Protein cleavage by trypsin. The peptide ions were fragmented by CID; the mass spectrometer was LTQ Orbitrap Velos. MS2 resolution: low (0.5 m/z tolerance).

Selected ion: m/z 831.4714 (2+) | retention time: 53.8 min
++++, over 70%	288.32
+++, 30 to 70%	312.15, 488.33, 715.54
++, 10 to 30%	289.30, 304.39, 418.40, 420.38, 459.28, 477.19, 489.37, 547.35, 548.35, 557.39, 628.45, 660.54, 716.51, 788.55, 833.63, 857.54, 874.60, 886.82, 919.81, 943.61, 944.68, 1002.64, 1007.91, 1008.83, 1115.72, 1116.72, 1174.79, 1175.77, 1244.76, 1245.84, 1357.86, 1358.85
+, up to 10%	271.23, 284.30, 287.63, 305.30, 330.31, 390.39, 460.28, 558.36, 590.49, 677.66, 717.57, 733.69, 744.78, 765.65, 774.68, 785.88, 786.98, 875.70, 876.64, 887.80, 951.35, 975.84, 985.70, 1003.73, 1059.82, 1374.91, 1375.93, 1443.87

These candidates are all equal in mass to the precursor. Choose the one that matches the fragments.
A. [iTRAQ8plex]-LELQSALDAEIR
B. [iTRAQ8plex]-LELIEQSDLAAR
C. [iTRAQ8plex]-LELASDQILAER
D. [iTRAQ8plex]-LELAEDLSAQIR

Option A.

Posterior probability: 0.99
What each peak is: y(2)-NH3 = 271.23, y(2) = 288.32, a(1) = 390.39, b(1) = 418.40, y(4) = 488.33, y(4) isotope = 489.37, b(2) = 547.35, b(2) isotope = 548.35, b(3) = 660.54, y(6) = 716.51, y(6) isotope = 717.57, b(4) = 788.55, b(5)-H2O or y(8)-NH3 = 857.54, y(8) = 874.60, y(9) = 1002.64, y(9) isotope = 1003.73, b(7) = 1059.82, y(10) = 1115.72, y(10) isotope = 1116.72, b(8) = 1174.79, b(8) isotope = 1175.77, y(11) = 1244.76, b(10)-NH3 = 1357.86, b(10)-NH3 isotope = 1358.85, b(10) = 1374.91, b(10) isotope = 1375.93